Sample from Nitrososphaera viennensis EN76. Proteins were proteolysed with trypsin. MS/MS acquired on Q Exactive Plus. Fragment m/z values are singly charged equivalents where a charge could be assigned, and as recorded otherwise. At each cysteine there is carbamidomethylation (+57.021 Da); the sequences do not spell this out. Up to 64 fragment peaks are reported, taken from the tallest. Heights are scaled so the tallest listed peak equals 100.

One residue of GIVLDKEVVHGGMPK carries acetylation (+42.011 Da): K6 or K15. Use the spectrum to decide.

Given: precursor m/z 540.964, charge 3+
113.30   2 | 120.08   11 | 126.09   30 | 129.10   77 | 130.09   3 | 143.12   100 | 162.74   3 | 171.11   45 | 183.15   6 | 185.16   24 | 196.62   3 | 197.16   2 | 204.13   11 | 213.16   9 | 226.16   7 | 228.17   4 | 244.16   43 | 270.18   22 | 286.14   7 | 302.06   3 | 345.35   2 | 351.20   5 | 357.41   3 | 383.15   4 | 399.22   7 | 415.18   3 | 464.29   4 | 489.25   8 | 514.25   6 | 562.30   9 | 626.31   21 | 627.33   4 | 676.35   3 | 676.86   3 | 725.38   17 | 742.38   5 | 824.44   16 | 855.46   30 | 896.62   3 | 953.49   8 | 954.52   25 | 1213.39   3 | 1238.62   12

Answer: K6 (GIVLDK(+42.01)EVVHGGMPK). With the modification on K6 there is a fit to y2 at 244.16, y6 at 626.31 and y7 at 725.38; with it on K15 there is not.

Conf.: high
Annotated peaks: {"126.09": "imm. K(ac)-NH3", "129.10": "y1-H2O", "130.09": "y1-NH3", "143.12": "a2", "171.11": "b2", "185.16": "int IV-CO", "213.16": "int IV", "226.16": "y2-H2O", "244.16": "y2", "270.18": "b3", "286.14": "int DK(+42.01)", "383.15": "int HGGM", "399.22": "b7^2", "415.18": "int DK(+42.01)E", "489.25": "y5", "514.25": "int DK(+42.01)EV", "562.30": "y10^2", "626.31": "y6", "676.35": "y12^2", "725.38": "y7", "824.44": "y8", "953.49": "y9", "1238.62": "y11"}